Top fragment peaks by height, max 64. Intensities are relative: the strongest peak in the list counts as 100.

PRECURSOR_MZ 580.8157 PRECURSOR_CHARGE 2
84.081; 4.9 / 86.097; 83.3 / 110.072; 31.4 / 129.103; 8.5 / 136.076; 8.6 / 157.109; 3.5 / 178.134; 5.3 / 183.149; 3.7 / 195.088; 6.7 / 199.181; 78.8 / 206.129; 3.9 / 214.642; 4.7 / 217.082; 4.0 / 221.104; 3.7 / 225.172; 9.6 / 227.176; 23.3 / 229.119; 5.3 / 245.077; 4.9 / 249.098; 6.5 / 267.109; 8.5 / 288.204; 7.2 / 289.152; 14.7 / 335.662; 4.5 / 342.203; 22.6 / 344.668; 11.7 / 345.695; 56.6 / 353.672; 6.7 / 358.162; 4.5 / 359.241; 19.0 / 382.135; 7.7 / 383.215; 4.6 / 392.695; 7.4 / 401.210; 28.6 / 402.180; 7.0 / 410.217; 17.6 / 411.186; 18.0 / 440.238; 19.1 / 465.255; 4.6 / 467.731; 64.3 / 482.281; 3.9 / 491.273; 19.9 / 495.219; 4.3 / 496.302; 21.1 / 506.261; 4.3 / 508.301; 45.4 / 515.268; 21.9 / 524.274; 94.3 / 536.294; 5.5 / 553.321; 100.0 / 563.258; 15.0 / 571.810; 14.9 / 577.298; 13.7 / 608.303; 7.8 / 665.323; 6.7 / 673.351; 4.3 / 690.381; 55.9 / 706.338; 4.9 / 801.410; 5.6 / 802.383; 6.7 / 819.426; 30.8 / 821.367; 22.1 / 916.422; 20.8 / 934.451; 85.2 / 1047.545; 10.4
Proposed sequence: LLDEHGHARI
Match confidence: secure, 99%
Modified residues: none
Chemical formula: C50H81N17O15
Precursor error: +6.1 ppm
Intensity explained: 77%
Backbone bonds with an ion: 9 of 9
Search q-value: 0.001
Source protein: G protein-coupled receptor kinase 3 (GRK3, P35626)
Position in protein: 324-333
Precursor neutral mass: 1159.617 Da
Peak annotations: 288.20: y2, 359.24: y3, 496.30: y4, 553.32: y5, 690.38: y6, 345.70: y6++, 819.43: y7, 410.22: y7++, 934.45: y8, 467.73: y8++, 1047.55: y9, 524.27: y9++, 227.18: b2, 342.20: b3, 608.30: b5, 665.32: b6, 802.38: b7, 515.27: b9++, 536.29: y5-NH3, 673.35: y6-NH3, 801.41: y7-H2O, 401.21: y7-H2O++, 392.70: b7-H2O++, 506.26: b9-H2O++, 199.18: a2, 571.81: p-H2O++, 195.09: HG internal, 217.08: DE-CO internal, 229.12: LD internal, 245.08: DE internal, 249.10: EH-H2O internal, 267.11: EH internal, 358.16: LDE internal, 382.14: DEH internal, 495.22: LDEH internal, 86.10: imm. L/I, 110.07: imm. H

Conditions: Derived from Homo sapiens. Experimental condition: extract: MHC class I immunoprecipitated peptides. A protease was not used on the sample before the peptides were measured. Measured on orbitrap.